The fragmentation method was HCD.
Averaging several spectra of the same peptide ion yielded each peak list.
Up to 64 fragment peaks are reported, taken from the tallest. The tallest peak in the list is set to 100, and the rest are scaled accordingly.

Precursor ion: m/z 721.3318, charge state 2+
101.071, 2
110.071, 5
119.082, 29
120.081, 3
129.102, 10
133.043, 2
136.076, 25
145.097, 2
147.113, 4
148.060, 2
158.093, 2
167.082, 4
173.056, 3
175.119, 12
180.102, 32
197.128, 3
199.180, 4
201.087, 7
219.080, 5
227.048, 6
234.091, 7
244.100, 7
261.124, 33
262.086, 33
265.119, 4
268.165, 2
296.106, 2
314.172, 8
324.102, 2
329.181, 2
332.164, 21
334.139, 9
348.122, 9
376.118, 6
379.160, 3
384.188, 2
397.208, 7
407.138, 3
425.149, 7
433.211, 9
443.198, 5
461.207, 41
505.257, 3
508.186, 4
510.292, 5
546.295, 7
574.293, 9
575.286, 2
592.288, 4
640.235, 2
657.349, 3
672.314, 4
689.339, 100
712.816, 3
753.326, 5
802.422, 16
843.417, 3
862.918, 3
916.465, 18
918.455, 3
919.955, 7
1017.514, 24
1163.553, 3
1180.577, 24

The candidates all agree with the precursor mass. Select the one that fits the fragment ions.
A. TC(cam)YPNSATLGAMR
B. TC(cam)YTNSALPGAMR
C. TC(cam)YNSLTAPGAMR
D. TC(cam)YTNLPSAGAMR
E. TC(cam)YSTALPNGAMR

D fits best. The counts of b and y ions that match are 5 for A, 8 for B, 5 for C, 12 for D and 5 for E.

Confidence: 0.99
Interpreted peaks: 133.043 imm(C(cam)), 136.076 imm(Y), 158.093 y1-NH3, 175.119 y1, 234.091 a2, 262.086 b2, 265.119 internal-YT, 296.106 internal-C(cam)Y-CO, 324.102 internal-C(cam)Y, 329.181 internal-TNL, 379.160 internal-YTN, 384.188 internal-PSAGA, 407.138 b3-H2O, 425.149 b3, 505.257 y5, 508.186 b4-H2O, 592.288 y6, 640.235 b5, 672.314 y7-NH3, 689.339 y7, 712.816 precursor-NH3++, 753.326 b6, 802.422 y8, 916.465 y9, 1017.514 y10, 1163.553 y11-NH3, 1180.577 y11